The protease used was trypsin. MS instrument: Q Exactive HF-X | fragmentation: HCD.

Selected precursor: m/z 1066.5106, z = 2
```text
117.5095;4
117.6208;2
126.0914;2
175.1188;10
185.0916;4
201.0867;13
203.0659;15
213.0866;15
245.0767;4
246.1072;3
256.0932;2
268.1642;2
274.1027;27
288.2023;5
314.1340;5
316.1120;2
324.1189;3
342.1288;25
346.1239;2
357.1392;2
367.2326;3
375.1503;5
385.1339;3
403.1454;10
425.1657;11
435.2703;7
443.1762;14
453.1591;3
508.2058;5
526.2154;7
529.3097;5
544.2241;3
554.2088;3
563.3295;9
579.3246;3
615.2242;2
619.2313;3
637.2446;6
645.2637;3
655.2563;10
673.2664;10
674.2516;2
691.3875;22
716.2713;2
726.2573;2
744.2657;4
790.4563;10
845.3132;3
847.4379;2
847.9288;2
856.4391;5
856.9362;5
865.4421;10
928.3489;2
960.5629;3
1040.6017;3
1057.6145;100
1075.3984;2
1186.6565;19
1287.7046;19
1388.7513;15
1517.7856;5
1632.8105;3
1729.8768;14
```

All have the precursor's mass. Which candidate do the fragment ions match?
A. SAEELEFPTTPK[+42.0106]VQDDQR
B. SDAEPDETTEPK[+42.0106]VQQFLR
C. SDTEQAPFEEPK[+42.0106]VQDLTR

B, namely SDAEPDETTEPK[+42.0106]VQQFLR. b and y ions matched to peaks: 1 for A, 22 for B and 2 for C.

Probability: 0.99
Peak annotations:
m/z 1057.6145: y8
m/z 274.1027: b3
m/z 342.1288: int EPD
m/z 691.3875: y5
m/z 1186.6565: y9
m/z 1287.7046: y10
m/z 213.0866: int PD
m/z 203.0659: b2
m/z 1388.7513: y11
m/z 443.1762: int PDET
m/z 1729.8768: y14
m/z 201.0867: int AE
m/z 673.2664: int PDETTE
m/z 175.1188: y1
m/z 790.4563: y6
m/z 403.1454: b4
m/z 865.4421: y14++
m/z 563.3295: y4
m/z 435.2703: y3
m/z 856.9362: y14-H2O++ isotope
m/z 1517.7856: y12
m/z 288.2023: y2
m/z 856.4391: y14-H2O++
m/z 375.1503: a4
m/z 744.2657: b7
m/z 185.0916: int PD-CO
m/z 245.0767: int DE
m/z 544.2241: int PDETT
m/z 385.1339: b4-H2O
m/z 1632.8105: y13
m/z 960.5629: y7
m/z 246.1072: a3
m/z 367.2326: int PK[+42.0106]V
m/z 845.3132: b8
m/z 324.1189: int EPD-H2O
m/z 126.0914: imm(K(ac)-NH3)
m/z 726.2573: b7-H2O
m/z 268.1642: int PK[+42.0106]
m/z 316.1120: int DAE
m/z 716.2713: a7
m/z 615.2242: b6
m/z 1075.3984: b10
m/z 256.0932: b3-H2O
m/z 346.1239: int DET
m/z 928.3489: b9-H2O